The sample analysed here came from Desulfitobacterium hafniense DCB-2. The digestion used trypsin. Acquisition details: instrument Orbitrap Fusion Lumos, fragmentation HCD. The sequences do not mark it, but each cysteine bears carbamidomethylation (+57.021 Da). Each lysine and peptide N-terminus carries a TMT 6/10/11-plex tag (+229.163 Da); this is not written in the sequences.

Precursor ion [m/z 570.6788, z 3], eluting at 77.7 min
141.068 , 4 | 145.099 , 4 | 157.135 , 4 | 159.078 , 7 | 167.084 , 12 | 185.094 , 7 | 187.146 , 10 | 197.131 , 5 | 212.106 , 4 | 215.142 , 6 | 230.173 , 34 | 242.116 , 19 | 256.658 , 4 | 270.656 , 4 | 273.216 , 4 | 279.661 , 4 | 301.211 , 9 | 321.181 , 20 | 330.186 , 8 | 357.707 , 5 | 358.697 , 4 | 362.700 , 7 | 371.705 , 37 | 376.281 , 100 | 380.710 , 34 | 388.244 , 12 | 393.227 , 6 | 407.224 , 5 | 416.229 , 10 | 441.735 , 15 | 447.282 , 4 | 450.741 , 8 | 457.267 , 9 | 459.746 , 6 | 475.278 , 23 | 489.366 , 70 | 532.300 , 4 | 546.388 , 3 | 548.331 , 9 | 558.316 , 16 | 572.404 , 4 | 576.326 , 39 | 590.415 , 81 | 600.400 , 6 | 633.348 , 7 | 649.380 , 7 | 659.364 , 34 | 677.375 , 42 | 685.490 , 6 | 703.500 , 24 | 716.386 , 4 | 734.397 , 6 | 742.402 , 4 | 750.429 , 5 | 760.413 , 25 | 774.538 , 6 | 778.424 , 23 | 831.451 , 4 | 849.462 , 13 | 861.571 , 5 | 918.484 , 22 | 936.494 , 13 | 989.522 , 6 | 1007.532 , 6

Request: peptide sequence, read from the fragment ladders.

For the precursor at m/z 570.6788 in charge state 3+, the neutral mass is 1709.015 Da.

Here is the y series, read from the C-terminus and starting from water plus a proton (19.018):
y1 376.281: +357.263 = K(+229.16)
y2 489.366: +113.085 = L/I
y3 590.415: +101.049 = T
y4 703.500: +113.085 = L/I
y5 774.538: +71.038 = A
y6 861.571: +87.033 = S
Subtracting the last y ion from MH+: 848.45 = an unread stretch

b series, read from the N-terminus, beginning at a proton (1.007):
b1 301.211: +300.204 = A with the terminal +229.16
b2 388.244: +87.033 = S
b3 475.278: +87.034 = S
b4 576.326: +101.048 = T
b5 677.375: +101.049 = T
b6 778.424: +101.049 = T
b7 849.462: +71.038 = A
b8 936.494: +87.032 = S
b9 1007.532: +71.038 = A

The spectrum matches ASSTTTASALTLK, whose calculated mass is 1708.998 Da. The mass differences alone cannot distinguish L from I.

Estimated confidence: secure, 99%
Peak assignments: 141.068: internal AS-H2O, 159.078: internal AS, 187.146: internal LT-CO, 197.131: internal LT-H2O, 215.142: internal LT, 230.173: cleaved tag, 273.216: a1, 301.211: b1, 376.281: y1, 388.244: b2, 447.282: a3, 457.267: b3-H2O, 475.278: b3, 489.366: y2, 548.331: a4, 558.316: b4-H2O, 572.404: y3-H2O, 576.326: b4, 590.415: y3, 649.380: a5, 659.364: b5-H2O, 677.375: b5, 685.490: y4-H2O, 703.500: y4, 750.429: a6, 760.413: b6-H2O, 774.538: y5, 778.424: b6, 831.451: b7-H2O, 849.462: b7, 861.571: y6, 918.484: b8-H2O, 936.494: b8, 989.522: b9-H2O, 1007.532: b9